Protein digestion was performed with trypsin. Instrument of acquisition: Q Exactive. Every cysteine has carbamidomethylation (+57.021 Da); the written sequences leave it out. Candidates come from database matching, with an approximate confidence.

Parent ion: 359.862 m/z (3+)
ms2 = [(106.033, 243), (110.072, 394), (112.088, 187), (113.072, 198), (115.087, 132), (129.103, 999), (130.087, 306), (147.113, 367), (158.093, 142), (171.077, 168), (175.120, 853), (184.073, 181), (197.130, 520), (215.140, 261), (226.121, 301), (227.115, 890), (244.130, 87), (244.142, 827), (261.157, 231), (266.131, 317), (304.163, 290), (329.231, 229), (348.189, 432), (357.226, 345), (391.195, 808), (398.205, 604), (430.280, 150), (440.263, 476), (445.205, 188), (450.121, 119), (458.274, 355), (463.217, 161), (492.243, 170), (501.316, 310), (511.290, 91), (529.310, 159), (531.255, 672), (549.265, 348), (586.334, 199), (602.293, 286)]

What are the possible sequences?
SRITAGTSER
Estimated confidence: very strong

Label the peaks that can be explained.
112.09 [Imm-R-NH3] | 158.09 [y1-NH3+] | 175.12 [y1+] | 197.13 [IT-H2O internal] | 215.14 [IT internal] | 227.12 [b2-NH3+] | 244.14 [b2+] | 266.13 [y5-H2O++] | 304.16 [y2+] | 329.23 [a3+] | 357.23 [b3+] | 391.20 [y3+] | 430.28 [a4+] | 440.26 [b4-H2O+] | 458.27 [b4+] | 492.24 [y4+] | 501.32 [a5+] | 529.31 [b5+] | 531.26 [y5-H2O+] | 549.27 [y5+] | 586.33 [b6+] | 602.29 [y6-H2O+]

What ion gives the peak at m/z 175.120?
Ion: y1+. m/z: 175.120. Corresponds to the last residue (R), charge 1+.